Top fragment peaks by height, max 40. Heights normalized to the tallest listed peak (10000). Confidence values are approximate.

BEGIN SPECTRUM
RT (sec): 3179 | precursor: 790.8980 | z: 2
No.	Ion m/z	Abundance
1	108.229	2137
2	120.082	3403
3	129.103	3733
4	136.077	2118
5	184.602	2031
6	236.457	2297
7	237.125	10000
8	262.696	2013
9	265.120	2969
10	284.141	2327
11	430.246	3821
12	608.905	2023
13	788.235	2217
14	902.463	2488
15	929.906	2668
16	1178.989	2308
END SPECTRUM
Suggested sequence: TYLDWMVELPWK [90%]
Chemical formula: C77H109N15O19S; Calculated monoisotopic mass: 1579.7745 Da; Error: +4.4 ppm; Share of listed intensity explained: 57%; Bond coverage: 3 of 11; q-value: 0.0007; Protein match: Lon protease (lon, A0A4P6HPL7); Measured neutral mass: 1579.781 Da; Residues whose order the peaks leave open: T1-Y2, L3-W5, M6-L9, P10-K12
Peak identities:
| m/z | ion |
|---|---|
| 430.246 | y3 |
| 902.463 | y7 |
| 265.120 | b2 |
| 129.103 | y1-H2O |
| 237.125 | a2 |
| 284.141 | internal PW |
| 136.077 | Imm-Y |

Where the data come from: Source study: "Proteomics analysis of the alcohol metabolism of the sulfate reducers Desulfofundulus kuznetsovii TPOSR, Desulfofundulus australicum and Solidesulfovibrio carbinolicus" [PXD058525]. Sample conditions: material: cells; genotype: wild type; treatment: electron donor: methanol; dose: 20 mM; medium: sulfate basal medium with cobalt and vitamin B12; time: mid-exponential phase. Digestion: trypsin. These are HCD spectra acquired on Orbitrap Exploris 480.